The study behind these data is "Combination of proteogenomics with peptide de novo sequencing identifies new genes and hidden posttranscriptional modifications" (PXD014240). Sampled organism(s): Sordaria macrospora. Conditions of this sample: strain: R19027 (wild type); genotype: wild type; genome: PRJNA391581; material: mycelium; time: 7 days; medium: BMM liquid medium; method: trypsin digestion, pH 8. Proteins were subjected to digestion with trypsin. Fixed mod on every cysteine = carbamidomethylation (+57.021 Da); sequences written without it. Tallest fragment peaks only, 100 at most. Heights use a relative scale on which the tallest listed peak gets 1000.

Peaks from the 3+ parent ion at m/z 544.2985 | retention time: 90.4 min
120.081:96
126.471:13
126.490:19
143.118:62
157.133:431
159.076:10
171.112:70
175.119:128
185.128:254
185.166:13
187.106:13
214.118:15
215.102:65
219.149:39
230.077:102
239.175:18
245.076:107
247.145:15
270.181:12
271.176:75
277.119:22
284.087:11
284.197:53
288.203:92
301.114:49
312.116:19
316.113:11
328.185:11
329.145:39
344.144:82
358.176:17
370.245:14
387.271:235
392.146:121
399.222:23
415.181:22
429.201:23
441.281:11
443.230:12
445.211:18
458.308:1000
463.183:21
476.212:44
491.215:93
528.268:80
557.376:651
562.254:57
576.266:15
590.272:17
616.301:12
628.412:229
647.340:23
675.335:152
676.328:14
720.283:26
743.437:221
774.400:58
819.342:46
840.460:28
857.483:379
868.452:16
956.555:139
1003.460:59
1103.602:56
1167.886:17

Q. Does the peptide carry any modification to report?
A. No modification to report.

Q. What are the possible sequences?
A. AIVDEFVNDAVAVIR
Reliability: very high, 99%

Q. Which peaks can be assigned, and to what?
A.
m/z 458.308: y_4
m/z 557.376: y_5
m/z 157.133: a_2
m/z 857.483: y_8
m/z 185.128: b_2
m/z 387.271: y_3
m/z 628.412: y_6
m/z 743.437: y_7
m/z 675.335: b_6
m/z 956.555: y_9
m/z 175.119: y_1
m/z 392.146: int. DEF
m/z 245.076: int. DE
m/z 230.077: int. ND
m/z 120.081: Imm-F
m/z 491.215: int. VDEF
m/z 288.203: y_2
m/z 344.144: int. VDE
m/z 528.268: b_5
m/z 271.176: y_2-NH3
m/z 171.112: int. AV
m/z 215.102: int. VD
m/z 143.118: int. AV-CO
m/z 774.400: b_7
m/z 284.197: b_3
m/z 301.114: int. NDA
m/z 476.212: int. FVND
m/z 219.149: int. FV-CO
m/z 329.145: int. VND
m/z 840.460: y_8-NH3
m/z 399.222: b_4
m/z 647.340: a_6
m/z 277.119: int. EF
m/z 214.118: int. VN
m/z 247.145: int. FV
m/z 370.245: y_3-NH3
m/z 187.106: int. VD-CO
m/z 270.181: int. VAV
m/z 328.185: int. IVD
m/z 441.281: y_4-NH3

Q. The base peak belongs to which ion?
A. mz=458.308; ion=y_4; description=the last 4 residues (AVIR), charge 1+

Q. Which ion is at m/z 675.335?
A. The peak at m/z 675.335 belongs to b_6, i.e. the first 6 residues (AIVDEF), charge 1+.

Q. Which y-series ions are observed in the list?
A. y1, y2, y3, y4, y5, y6, y7, y8 and y9.